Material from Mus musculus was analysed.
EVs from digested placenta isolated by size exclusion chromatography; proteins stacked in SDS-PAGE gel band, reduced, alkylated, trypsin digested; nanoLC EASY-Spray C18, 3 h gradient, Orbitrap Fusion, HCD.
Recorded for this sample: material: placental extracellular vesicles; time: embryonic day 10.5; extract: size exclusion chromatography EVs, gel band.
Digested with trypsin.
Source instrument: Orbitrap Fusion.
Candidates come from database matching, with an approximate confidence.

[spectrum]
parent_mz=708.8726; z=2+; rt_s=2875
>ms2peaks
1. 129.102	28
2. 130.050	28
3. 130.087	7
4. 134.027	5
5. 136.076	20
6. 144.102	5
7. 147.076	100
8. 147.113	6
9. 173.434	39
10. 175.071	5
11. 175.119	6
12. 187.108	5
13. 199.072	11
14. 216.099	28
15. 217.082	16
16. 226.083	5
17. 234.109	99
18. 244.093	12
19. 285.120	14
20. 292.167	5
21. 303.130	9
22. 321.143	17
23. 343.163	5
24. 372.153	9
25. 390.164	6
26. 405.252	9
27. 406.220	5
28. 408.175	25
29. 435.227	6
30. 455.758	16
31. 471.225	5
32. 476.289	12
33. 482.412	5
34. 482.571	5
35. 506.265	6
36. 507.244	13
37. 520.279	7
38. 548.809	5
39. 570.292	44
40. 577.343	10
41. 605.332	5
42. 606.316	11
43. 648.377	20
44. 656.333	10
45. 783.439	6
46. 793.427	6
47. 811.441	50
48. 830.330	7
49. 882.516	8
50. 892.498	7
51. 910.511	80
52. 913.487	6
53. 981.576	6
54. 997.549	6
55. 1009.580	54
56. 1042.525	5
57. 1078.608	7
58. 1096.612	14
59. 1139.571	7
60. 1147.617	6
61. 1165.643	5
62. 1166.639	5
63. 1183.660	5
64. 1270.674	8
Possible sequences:
* KYIATAYVVSSSQ - 99%
PTMs: none
Chemical formula: C64H101N15O21
Theoretical neutral mass: 1415.7296 Da
Precursor mass error: +0.7 ppm
Matched intensity: 72%
Protein: Uridylate-specific endoribonuclease (Endou, Q3V188)
Position in protein: 400-412
Protein's organism: Mus musculus
Annotation:
y1: 147.076
y2: 234.109
y3: 321.143
y4: 408.175
y5: 507.244
y6: 606.316
b2: 292.167
b3: 405.252
b4: 476.289
b5: 577.343
b6: 648.377
b7: 811.441
b7²⁺: 406.220
b8: 910.511
b8²⁺: 455.758
b9: 1009.580
b10: 1096.612
b10²⁺: 548.809
b12: 1270.674
y1-NH3: 130.050
y2-H2O: 216.099
y2-NH3: 217.082
y3-H2O: 303.130
y4-H2O: 390.164
b7-H2O: 793.427
b8-H2O: 892.498
b10-H2O: 1078.608
b11-H2O: 1165.643
a7: 783.439
a8: 882.516
a9: 981.576
internal-SS: 175.071
internal-VS: 187.108
internal-TAYV: 435.227
Imm-Y: 136.076
b11-H2O isotope: 1166.639